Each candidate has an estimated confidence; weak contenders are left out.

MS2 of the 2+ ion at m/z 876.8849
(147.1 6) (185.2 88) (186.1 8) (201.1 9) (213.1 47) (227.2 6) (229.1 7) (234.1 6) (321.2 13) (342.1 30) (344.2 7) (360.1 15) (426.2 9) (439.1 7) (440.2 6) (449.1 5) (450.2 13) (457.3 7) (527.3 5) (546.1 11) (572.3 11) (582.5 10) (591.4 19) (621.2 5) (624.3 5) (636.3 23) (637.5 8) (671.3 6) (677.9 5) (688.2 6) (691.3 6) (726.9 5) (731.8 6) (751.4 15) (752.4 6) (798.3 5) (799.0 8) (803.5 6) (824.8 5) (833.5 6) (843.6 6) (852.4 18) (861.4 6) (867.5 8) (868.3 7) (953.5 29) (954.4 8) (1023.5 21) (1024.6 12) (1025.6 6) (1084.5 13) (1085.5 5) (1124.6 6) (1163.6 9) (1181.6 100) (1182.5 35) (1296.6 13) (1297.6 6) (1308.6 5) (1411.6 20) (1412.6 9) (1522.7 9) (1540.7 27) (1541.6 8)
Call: LVEDDPMTTDWESSK
ID confidence: almost certain, 99%
Modifications: none; Monoisotopic mass: 1751.7560 Da; Mass error: -0.4 ppm; Share of listed intensity explained: 72%; Backbone bonds with an ion: 13 of 14; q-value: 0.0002; Species: Ruminiclostridium cellulolyticum; Precursor neutral mass: 1751.755 Da; Order not fixed by the main ion series: L1-V2
Annotated peaks: 147.1 -> y1 | 185.2 -> a2 | 213.1 -> b2 | 234.1 -> y2 | 321.2 -> y3 | 342.1 -> b3 | 439.1 -> b4-H2O | 450.2 -> y4 | 457.3 -> b4 | 572.3 -> b5 | 582.5 -> y10-H2O++ | 591.4 -> y10++ | 636.3 -> y5 | 637.5 -> y5 isotope | 751.4 -> y6 | 752.4 -> y6 isotope | 852.4 -> y7 | 953.5 -> y8 | 954.4 -> y8 isotope | 1084.5 -> y9 | 1085.5 -> y9 isotope | 1163.6 -> y10-H2O | 1181.6 -> y10 | 1182.5 -> y10 isotope | 1296.6 -> y11 | 1297.6 -> y11 isotope | 1411.6 -> y12 | 1412.6 -> y12 isotope | 1522.7 -> y13-H2O | 1540.7 -> y13 | 1541.6 -> y13 isotope

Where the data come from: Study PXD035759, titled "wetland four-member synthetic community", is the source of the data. Sample conditions: organism: Ruminiclostridium cellulolyticum + Desulfovibrio vulgaris + Methanospirillum hungatei + Methanosaeta concilii; strain: H10 + Hildenborough + JF-1 + GP6; material: cells (quad-culture cell pellet); medium: modified VM medium with 10 g/L cellulose. The peptides result from digestion with trypsin. Fragmentation: HCD; instrument: LTQ Orbitrap Elite. Fragment m/z values are accurate only to about 0.5.